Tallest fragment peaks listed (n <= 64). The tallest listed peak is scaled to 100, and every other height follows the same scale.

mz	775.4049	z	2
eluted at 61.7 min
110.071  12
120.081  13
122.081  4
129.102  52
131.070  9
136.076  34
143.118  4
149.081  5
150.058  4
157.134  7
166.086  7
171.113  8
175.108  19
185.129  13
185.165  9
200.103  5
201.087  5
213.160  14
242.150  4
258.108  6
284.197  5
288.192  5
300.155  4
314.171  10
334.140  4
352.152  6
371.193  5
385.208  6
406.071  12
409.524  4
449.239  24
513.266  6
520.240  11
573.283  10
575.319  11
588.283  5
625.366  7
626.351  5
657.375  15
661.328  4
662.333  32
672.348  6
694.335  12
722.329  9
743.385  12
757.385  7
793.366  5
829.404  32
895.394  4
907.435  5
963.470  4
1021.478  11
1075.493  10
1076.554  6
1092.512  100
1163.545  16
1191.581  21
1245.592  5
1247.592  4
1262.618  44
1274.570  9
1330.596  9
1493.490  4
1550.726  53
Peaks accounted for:
imm(Y): 136.076
y2: 175.108
internal AVA: 242.150
internal VAL: 284.197
y3: 288.192
b3: 300.155
b5: 520.240
y7-NH3: 626.351
y8-NH3: 757.385
b8: 907.435
b9: 1021.478
b10-NH3: 1075.493
b10: 1092.512
b11: 1191.581
b12-NH3: 1245.592
b12: 1262.618
Proposed peptides: {"ADLGYKQMNAVALVG": 0.98}
Modified residues: none | Molecular formula: C68H112N18O21S | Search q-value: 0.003 | Source protein: Putative P2Y purinoceptor 10 (P2RY10, O00398) | Protein positions: 183-197 | Protein's organism: Homo sapiens | Observed mass: 1548.795 Da

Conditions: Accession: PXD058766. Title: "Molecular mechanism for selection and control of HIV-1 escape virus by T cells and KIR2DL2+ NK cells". Species in the dataset: Homo sapiens and Human immunodeficiency virus 1. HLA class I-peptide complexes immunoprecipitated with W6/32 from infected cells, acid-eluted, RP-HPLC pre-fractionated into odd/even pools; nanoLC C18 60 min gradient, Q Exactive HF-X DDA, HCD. Sample conditions: strain: CD4.221-C*12:02; material: B lymphoblastoid cells; treatment: HIV-1 NL4-3 PolV472A infection; genotype: virus Pol V472A mutant; time: 3 days post infection; extract: HLA class I peptides (W6/32 immunoprecipitation); fraction: odd fraction pool. No digest: the peptides were measured without adding a protease.